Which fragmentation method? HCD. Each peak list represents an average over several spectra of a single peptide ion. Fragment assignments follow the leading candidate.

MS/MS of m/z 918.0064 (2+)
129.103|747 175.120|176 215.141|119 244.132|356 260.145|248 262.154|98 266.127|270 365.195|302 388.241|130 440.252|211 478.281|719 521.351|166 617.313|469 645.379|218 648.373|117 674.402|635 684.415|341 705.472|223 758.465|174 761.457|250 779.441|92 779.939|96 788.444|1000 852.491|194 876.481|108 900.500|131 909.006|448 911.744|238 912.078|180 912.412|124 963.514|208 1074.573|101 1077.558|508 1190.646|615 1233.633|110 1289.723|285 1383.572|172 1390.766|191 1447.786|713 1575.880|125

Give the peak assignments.
mz,ion
175.120,y1
262.154,y2
648.373,y6
761.457,y7
876.481,y8
963.514,y9
1077.558,y10
1190.646,y11
1289.723,y12
1390.766,y13
1447.786,y14
1575.880,y15
788.444,y15(2+)
852.491,y16(2+)
260.145,b2
388.241,b3
645.379,b6
758.465,b7
1074.573,b10
779.441,y15-18(2+)
909.006,parent-18(2+)
779.939,y15-18(2+) M+1

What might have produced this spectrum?
1) MKKGTVLNSDISSVISR: 0.99

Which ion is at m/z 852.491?
The annotation at m/z 852.491 is y16(2+), which stands for the last 16 residues (KKGTVLNSDISSVISR), charge 2+.